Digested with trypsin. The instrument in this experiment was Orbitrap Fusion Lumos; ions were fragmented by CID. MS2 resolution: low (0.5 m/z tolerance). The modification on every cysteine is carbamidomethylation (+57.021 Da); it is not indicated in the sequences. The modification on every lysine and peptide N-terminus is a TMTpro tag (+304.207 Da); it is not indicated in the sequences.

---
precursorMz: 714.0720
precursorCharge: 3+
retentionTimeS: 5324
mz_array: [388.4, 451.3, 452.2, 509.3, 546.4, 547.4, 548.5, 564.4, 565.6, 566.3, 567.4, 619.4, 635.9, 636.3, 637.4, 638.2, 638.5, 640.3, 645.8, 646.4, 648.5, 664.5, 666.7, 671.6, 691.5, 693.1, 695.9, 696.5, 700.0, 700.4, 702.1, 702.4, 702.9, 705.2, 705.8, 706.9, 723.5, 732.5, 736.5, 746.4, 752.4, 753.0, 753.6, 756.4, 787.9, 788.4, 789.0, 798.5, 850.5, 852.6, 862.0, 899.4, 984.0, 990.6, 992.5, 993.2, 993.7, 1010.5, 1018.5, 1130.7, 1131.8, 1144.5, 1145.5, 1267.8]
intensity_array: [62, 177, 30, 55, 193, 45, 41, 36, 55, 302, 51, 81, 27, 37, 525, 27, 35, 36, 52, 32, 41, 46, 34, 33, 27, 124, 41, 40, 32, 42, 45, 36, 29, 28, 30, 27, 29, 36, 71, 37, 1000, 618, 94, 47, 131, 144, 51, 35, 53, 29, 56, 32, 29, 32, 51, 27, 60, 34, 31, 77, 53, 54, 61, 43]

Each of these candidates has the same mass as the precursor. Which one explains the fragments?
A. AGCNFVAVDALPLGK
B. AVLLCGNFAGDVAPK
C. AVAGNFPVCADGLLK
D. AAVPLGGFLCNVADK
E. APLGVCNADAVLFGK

D, AAVPLGGFLCNVADK.

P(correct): 99%
Fragment assignments: y1 451.3, y1+i 452.2, b8(2+) 509.3, b3 546.4, b3+i 547.4, y2 566.3, y2+i 567.4, y3-H2O 619.4, y8(2+) 635.9, y3 637.4, b10(2+) 645.8, y9(2+) 664.5, y10(2+) 693.1, y4 736.5, b12(2+) 752.4, b5 756.4, b13(2+) 788.4, y5 850.5, b7-H2O 852.6, y6-H2O 992.5, y6 1010.5, b9 1130.7, b9+i 1131.8